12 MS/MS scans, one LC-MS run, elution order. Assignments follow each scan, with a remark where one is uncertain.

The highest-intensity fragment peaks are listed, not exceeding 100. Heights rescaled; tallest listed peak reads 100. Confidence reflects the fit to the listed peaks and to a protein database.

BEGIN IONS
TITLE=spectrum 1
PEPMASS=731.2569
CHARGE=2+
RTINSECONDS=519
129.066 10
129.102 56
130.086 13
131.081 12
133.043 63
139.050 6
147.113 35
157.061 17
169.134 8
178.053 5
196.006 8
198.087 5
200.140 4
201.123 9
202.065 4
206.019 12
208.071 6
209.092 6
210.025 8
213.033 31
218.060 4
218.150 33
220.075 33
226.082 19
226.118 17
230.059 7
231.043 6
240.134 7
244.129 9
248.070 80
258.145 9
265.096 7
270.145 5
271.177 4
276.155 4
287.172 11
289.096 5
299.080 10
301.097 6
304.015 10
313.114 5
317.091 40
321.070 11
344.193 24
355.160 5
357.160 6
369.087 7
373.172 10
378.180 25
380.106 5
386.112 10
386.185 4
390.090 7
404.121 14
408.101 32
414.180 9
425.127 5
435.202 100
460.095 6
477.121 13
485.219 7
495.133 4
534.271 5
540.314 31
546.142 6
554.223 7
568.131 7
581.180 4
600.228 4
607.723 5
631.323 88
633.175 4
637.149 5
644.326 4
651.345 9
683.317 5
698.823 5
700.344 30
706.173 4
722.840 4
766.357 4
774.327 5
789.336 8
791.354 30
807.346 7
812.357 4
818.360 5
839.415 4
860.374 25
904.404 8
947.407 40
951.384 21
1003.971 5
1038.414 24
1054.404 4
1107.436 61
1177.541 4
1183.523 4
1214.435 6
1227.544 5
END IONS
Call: not identified

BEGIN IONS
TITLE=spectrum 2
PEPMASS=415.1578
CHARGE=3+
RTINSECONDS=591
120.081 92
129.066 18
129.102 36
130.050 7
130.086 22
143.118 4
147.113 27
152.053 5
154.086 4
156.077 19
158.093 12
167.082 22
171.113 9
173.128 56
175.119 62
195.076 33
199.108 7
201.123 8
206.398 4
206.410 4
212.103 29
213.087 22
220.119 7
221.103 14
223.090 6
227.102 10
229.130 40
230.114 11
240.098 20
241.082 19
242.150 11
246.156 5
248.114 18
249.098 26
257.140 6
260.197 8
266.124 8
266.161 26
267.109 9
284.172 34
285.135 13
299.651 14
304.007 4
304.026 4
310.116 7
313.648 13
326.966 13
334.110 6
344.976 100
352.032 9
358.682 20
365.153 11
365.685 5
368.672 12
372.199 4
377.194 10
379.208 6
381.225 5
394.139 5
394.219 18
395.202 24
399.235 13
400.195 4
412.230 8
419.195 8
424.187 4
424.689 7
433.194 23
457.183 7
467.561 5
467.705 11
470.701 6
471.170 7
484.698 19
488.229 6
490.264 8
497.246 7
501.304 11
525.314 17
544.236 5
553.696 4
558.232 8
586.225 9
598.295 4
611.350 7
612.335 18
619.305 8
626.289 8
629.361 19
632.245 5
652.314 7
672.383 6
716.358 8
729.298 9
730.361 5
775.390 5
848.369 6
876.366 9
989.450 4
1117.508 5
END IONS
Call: HFGDEDQAMR with a potassium ion in place of a proton (+37.956 Da); the site is not settled, 60%
Labelled peaks:
ion	m/z
imm(F)	120.081
y_1	175.119
b_2	285.135
y_1-17	158.093
y_3	377.194
b_5	586.225
a_5	558.232
b_4	457.183
y_8-18^2	471.170
a_2	257.140
y_4-17	488.229
y_6^2	394.139
y_9^2	553.696

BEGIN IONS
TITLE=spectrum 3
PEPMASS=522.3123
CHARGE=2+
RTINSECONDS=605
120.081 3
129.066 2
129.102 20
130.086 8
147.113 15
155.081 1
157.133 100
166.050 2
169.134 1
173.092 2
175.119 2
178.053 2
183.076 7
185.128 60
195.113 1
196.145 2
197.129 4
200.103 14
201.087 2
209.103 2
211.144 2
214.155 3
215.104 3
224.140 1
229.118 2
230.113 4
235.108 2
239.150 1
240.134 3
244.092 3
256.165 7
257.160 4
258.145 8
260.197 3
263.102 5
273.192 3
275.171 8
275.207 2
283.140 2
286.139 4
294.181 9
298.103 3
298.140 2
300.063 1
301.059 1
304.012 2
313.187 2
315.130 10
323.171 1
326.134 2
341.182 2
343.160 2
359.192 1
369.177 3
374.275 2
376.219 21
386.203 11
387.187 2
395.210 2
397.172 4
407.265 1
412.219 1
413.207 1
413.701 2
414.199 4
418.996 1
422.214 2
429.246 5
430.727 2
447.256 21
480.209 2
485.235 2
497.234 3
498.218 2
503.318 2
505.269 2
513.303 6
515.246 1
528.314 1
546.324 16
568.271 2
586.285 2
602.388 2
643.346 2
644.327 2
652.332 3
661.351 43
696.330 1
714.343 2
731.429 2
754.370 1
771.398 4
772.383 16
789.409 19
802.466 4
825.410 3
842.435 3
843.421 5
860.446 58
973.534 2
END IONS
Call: QLAEVEVKK, 90%
Chemical formula: C46H82N12O15 | Explained intensity: 11% | Bond coverage: 7 of 8 | From protein: Major vault protein (MVP, Q14764) | Peptide ends: one end was not made by the enzyme
Labelled peaks:
ion	m/z
y_1-18	129.102
y_1	147.113
y_1-17	130.086
precursor-18^2	513.303
y_7	802.466
a_2	214.155
b_6-18	652.332
y_5	602.388
y_3	374.275
b_3	313.187
y_2	275.207
y_6	731.429
y_4	503.318
b_2-18	224.140

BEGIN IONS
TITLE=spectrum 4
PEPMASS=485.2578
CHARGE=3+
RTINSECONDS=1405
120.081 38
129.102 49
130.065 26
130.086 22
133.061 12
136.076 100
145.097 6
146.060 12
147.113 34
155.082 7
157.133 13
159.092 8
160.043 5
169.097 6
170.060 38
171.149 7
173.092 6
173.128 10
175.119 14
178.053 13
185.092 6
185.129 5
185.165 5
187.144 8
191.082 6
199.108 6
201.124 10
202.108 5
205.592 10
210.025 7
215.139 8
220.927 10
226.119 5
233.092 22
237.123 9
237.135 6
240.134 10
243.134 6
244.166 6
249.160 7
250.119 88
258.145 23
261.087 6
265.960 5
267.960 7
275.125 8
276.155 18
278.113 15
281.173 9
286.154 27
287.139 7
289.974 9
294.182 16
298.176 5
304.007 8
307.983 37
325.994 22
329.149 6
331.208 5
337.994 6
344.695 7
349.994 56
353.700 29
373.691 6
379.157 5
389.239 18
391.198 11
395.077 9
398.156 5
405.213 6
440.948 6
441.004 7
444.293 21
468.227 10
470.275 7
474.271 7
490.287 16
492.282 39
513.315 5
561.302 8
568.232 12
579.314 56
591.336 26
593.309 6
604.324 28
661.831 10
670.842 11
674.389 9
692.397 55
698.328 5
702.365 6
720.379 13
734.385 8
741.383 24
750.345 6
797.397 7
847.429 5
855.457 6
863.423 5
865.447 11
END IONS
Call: KIMGGSGTETTLEK as its M+2 isotope, 90%
Chemical formula: C60H106N16O23S | Explained intensity: 15% | Bond coverage: 6 of 13 | From protein: Leucine zipper protein 1 (LUZP1, Q86V48)
Labelled peaks:
ion	m/z
y_1-18	129.102
y_1	147.113
y_5	591.336
y_2-18	258.145
y_1-17	130.086
y_2	276.155
y_3	389.239
y_4	490.287
y_6	720.379
y_6-18	702.365
y_4-17^2	237.135

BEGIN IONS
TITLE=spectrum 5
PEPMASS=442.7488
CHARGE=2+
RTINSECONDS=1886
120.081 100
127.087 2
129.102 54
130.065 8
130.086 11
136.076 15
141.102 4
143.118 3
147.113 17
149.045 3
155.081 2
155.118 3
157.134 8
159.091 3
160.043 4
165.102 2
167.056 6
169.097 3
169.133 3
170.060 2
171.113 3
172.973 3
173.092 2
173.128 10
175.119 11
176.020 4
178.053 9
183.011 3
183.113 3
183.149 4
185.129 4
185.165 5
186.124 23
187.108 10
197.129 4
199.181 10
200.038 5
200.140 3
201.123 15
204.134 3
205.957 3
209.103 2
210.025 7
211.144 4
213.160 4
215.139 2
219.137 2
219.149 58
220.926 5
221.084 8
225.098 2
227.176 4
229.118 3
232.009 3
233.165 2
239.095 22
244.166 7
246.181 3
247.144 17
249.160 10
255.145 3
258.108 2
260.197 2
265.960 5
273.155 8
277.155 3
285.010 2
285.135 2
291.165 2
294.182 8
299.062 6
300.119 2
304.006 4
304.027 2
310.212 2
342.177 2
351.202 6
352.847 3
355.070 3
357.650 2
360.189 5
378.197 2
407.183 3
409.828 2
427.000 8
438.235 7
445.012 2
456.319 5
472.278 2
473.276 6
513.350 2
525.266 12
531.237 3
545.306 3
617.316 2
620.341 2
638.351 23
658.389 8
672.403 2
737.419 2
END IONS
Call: FVLSSGKF, 95%
Chemical formula: C43H65N9O11 | Explained intensity: 35% | Bond coverage: 6 of 7 | From protein: Calreticulin (CALR, P27797) | Peptide ends: one end was not made by the enzyme
Labelled peaks:
ion	m/z
imm(F)	120.081
a_2	219.149
y_6	638.351
b_2	247.144
y_5	525.266
SGK internal	273.155
y_2	294.182
y_4	438.235
y_3	351.202
SSGK internal	360.189
SGK-18 internal	255.145
y_2-17	277.155
y_7	737.419
y_6-18	620.341

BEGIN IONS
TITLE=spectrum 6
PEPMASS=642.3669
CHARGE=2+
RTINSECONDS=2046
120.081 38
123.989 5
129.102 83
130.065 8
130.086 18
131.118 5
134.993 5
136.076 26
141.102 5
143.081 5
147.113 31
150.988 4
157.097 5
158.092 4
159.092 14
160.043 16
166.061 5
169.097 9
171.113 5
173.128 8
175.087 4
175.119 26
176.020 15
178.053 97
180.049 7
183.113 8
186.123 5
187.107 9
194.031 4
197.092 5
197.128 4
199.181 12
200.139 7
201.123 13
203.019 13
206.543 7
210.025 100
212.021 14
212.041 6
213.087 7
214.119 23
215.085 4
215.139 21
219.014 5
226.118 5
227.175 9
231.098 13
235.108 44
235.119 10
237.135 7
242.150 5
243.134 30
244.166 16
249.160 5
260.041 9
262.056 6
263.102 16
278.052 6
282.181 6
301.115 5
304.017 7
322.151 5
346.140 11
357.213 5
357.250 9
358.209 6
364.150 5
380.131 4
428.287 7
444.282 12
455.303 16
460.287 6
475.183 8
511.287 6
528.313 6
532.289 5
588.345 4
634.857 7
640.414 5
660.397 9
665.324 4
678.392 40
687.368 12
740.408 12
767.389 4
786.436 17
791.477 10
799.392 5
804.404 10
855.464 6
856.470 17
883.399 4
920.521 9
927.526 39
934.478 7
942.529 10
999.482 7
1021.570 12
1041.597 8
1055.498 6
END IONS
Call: IEVGVVTVENPK, 90%
Chemical formula: C57H98N14O19 | Explained intensity: 20% | Bond coverage: 7 of 11 | From protein: Proteasome subunit alpha type-6 (PSMA6, P60900) | Peptide ends: one end was not made by the enzyme
Labelled peaks:
ion	m/z
y_1-18	129.102
y_1	147.113
b_2	243.134
a_2	215.139
y_1-17	130.086
y_7	786.436
y_2	244.166
y_6	687.368
y_9	942.529
y_10	1041.597
y_3	358.209

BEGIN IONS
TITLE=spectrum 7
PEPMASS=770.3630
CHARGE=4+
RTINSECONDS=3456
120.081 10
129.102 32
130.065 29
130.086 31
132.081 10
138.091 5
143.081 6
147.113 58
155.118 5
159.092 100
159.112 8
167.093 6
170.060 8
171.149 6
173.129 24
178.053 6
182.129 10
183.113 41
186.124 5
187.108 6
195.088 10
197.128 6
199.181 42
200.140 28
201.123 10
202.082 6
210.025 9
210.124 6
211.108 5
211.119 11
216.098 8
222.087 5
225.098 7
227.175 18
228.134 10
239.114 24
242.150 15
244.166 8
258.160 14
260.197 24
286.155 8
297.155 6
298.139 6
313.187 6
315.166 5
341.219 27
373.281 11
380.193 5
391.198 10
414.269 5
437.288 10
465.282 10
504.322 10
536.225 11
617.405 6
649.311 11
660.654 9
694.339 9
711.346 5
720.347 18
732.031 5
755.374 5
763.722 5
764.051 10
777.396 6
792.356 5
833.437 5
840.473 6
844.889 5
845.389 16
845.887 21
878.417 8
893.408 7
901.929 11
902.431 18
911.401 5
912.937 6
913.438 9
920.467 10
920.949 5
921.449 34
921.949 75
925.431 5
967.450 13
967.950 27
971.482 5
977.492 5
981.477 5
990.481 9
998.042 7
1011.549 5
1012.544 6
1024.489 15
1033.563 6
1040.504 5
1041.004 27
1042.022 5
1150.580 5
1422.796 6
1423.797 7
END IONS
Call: SVSFENQN[+0.9840]IDVSQLHDNGIDLEATNGMK as its M+2 isotope, 40% or SVSFENQNIDVSQLHDNGIDLEATNGMK as its M+3 isotope, 10% or SVSFEN[+0.9840]QNIDVSQLHDNGIDLEATNGMK as its M+2 isotope, 5%
Labelled peaks (best match):
ion	m/z
y_17^2	921.949
y_1	147.113
y_1-18	129.102
y_1-17	130.086
imm(F)	120.081
y_17-17^2	913.438
a_2	159.112
y_16^2	878.417
b_2	187.108
y_17-18^2	912.937
y_18^2	971.482
b_7	792.356

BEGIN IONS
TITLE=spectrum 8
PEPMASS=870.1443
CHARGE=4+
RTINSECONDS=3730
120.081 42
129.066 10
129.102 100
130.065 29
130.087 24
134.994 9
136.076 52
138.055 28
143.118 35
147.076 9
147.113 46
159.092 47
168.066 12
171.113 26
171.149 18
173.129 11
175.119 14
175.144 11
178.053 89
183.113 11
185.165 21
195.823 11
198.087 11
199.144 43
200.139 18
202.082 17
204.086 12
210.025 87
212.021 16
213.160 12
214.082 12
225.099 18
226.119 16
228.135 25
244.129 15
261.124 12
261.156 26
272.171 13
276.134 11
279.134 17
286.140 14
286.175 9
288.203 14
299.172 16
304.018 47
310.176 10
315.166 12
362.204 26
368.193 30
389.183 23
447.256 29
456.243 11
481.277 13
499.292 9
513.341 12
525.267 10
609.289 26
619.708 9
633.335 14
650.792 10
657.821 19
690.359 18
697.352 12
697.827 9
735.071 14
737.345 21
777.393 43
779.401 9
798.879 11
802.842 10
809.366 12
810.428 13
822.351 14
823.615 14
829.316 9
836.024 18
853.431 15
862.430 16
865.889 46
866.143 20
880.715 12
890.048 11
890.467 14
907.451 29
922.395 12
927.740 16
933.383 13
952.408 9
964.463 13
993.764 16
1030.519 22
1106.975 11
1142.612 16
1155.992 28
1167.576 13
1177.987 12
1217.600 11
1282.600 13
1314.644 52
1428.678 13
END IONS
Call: GLQSIFQEQGMAESVHTWQDHGYLATYTNK plus a calcium ion in place of two protons (+37.947 Da), site not determined, 40%
Labelled peaks:
ion	m/z
y_1-18	129.102
imm(Y)	136.076
imm(W)	159.092
precursor-17^4	865.889
y_1	147.113
imm(F)	120.081
a_2	143.118
b_4-18	368.193
b_20^2	1155.992
y_3	362.204
y_2	261.156
y_5-17	609.289
b_2	171.113
y_1-17	130.087
y_9	1030.519
precursor-17^4 13C	866.143
y_25^3	993.764
b_3	299.172
b_24^3	927.740
y_2-17	244.129
b_5-18	481.277
y_11	1282.600
y_10	1167.576
y_6	697.352
b_23^3	890.048
y_13^2	798.879
y_4	525.267
LAT internal	286.175
b_5	499.292

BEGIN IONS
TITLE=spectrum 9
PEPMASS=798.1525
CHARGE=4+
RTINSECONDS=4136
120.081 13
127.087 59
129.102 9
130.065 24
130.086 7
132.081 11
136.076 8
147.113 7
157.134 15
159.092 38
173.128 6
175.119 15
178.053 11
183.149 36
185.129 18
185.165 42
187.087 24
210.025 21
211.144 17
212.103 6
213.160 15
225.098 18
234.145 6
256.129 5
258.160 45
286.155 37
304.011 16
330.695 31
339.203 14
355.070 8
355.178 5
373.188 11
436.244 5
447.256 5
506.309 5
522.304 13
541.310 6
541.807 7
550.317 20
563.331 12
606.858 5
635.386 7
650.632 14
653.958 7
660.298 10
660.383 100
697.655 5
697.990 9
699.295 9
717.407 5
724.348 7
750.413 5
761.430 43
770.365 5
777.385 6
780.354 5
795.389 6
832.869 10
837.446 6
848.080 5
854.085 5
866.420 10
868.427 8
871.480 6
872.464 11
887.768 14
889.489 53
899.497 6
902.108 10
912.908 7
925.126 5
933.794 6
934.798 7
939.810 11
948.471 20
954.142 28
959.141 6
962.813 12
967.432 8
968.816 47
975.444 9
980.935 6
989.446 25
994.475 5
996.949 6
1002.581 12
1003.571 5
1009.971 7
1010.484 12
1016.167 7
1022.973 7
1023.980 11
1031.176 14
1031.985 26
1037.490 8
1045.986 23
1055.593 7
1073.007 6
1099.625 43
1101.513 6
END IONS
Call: VWSLTGQVAEDRFPESHLPIQTPGAFLR with a calcium ion in place of two protons (+37.947 Da); the site is not settled, 90%
From protein: Transducin-like enhancer protein 6 (TLE6, Q9H808)
Labelled peaks:
ion	m/z
y_6	660.383
y_8	889.489
y_26^3	968.816
a_2	258.160
y_7	761.430
y_10	1099.625
imm(W)	159.092
b_2	286.155
LP-28 internal	183.149
y_6^2	330.695
b_17^2	989.446
b_18^2	1045.986
y_10^2	550.317
SH internal	225.098
LP internal	211.144
y_1	175.119
PIQ internal	339.203
imm(F)	120.081
y_5	563.331
y_9	1002.581
b_3	373.188
y_8-17	872.464
y_25^3	939.810
y_24^3	902.108
b_18^3 13C	697.990
y_23^3	868.427
y_10-17^2	541.807
y_10-18^2	541.310
b_17-17^2	980.935
b_3-18	355.178
y_11^2	606.858
y_8-18^2	436.244
b_18^3	697.655
TPG internal	256.129
y_4	506.309

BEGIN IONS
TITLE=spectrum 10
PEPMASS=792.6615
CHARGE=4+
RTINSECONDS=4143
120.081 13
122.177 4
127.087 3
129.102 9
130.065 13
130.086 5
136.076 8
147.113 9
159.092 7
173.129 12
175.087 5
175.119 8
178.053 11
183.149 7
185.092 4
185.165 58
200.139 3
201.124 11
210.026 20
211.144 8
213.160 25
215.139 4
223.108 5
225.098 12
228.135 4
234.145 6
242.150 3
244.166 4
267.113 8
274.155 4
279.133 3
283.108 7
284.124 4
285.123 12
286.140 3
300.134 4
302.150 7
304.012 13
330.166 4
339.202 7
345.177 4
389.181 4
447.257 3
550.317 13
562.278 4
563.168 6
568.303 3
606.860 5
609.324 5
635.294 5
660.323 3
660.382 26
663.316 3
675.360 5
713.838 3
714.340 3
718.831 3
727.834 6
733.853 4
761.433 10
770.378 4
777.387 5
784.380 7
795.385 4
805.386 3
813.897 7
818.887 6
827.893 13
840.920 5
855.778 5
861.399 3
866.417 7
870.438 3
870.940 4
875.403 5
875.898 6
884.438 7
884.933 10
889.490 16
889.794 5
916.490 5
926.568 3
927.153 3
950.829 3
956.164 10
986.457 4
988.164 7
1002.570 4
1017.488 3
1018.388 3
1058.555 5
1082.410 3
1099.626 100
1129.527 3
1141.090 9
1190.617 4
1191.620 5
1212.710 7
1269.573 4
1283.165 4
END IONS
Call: VW[+15.9949]SLTGQVAEDRFPESHLPIQTPGAFLR, 75%
Labelled peaks:
ion	m/z
y_10	1099.626
y_6	660.382
y_8	889.490
imm(F)	120.081
y_10^2	550.317
y_7	761.433
y_26^3	956.164
y_20^2	1141.090
y_1	175.119
y_11	1212.710
b_2	302.150
imm(W)	159.092
PIQ internal	339.202
b_15^2	866.417
y_23^3	855.778
y_11^2	606.860
y_9	1002.570
y_21^2	1190.617
a_2	274.155
y_23^2	1283.165
b_7-18	770.378
b_3	389.181
y_25^3	927.153
b_8-17	870.438

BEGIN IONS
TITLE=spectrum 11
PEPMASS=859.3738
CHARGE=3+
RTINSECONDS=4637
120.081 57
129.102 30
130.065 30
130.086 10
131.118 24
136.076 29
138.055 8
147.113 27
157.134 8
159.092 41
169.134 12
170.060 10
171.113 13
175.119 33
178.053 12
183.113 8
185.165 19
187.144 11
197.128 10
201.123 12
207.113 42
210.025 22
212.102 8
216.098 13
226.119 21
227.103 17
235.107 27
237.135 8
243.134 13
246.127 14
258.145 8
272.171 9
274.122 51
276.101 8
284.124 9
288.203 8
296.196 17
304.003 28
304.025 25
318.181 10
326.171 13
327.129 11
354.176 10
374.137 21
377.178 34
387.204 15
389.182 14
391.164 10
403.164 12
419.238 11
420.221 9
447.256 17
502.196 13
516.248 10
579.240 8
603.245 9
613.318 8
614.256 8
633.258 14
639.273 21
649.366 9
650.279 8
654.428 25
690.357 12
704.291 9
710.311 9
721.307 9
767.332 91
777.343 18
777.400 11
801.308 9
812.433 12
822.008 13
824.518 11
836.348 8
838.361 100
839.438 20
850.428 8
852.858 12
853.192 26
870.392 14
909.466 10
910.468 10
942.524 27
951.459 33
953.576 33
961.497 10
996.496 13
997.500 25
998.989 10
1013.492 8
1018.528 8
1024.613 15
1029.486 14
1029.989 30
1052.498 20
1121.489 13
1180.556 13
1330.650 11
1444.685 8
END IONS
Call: SFENTAADWPEM[+15.9949]QTLAGAFDSDR as its M+1 isotope, 95%
Chemical formula: C110H159N29O41S | Explained intensity: 37% | Bond coverage: 15 of 22 | From protein: NACHT, LRR and PYD domains-containing protein 5 (NLRP5, P59047)
Labelled peaks:
ion	m/z
y_8	838.361
y_7	767.332
imm(F)	120.081
a_2	207.113
imm(W)	159.092
y_3	377.178
y_1	175.119
y_9	951.459
b_2	235.107
y_5	639.273
PEM[+15.9949] internal	374.137
y_10	1052.498
y_14^2	777.343
b_6-17	633.258
y_15^2	870.392
PEM[+15.9949]Q internal	502.196
y_11	1180.556
FEN internal	391.164
y_6	710.311
b_7-17	704.291
b_7	721.307
PEM[+15.9949]QT internal	603.245
b_5	579.240
b_6	650.279
b_8	836.348

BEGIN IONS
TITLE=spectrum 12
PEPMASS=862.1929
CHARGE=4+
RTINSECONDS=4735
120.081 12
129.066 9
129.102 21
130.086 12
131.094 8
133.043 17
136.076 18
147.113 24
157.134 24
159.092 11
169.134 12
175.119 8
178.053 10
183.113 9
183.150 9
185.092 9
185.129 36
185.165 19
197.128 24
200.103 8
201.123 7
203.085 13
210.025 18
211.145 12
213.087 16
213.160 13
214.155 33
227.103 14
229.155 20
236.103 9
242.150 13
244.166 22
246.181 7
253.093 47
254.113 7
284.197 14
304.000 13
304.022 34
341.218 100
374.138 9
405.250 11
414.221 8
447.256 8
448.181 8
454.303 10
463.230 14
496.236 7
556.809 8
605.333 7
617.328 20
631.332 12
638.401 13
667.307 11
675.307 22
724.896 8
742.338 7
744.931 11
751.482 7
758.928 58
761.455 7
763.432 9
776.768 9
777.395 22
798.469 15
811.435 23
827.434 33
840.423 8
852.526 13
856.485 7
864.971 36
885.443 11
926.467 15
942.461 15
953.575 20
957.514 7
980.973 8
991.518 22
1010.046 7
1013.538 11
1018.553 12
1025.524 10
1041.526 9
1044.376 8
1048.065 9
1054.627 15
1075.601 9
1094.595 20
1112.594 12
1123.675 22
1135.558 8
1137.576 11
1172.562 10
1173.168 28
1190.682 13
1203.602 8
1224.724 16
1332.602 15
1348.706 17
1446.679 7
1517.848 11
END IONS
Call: HDPLPDPLKVPPPLPDPSSIC[+57.0215]MVDPEM[+15.9949]LPPK as its M+1 isotope, 95%
Chemical formula: C155H246N36O46S3 | Explained intensity: 40% | Bond coverage: 18 of 30 | From protein: Microtubule-associated protein 1S (MAP1S, Q66K74)
Labelled peaks:
ion	m/z
y_3	341.218
b_14^2	758.928
b_2	253.093
b_16^2	864.971
y_7	827.434
y_1	147.113
b_19-18^2	991.518
b_6	675.307
y_2	244.166
y_1-18	129.102
PPPLPD internal	617.328
b_10-18	1094.595
imm(C(cam))	133.043
y_11	1332.602
y_8	942.461
b_4	463.230
y_1-17	130.086
b_8	885.443
PPPL internal	405.250
b_9	1013.538
y_4	454.303
y_10	1172.562
y_9	1041.526
b_20-18^2	1048.065
y_7-64	763.432
PEM[+15.9949] internal	374.138
y_7^2	414.221
b_10^2	556.809
b_11^2	605.333

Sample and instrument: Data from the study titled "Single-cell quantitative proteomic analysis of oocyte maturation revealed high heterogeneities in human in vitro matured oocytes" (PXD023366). Sample species: Homo sapiens. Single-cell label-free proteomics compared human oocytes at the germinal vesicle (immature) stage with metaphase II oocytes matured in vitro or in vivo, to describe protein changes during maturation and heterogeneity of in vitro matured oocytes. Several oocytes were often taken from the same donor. The sample: material: oocyte (single cell); time: metaphase II; treatment: in vivo maturation. Proteolysis: trypsin. The fragmentation method was HCD, and the measurements were made on Q Exactive HF.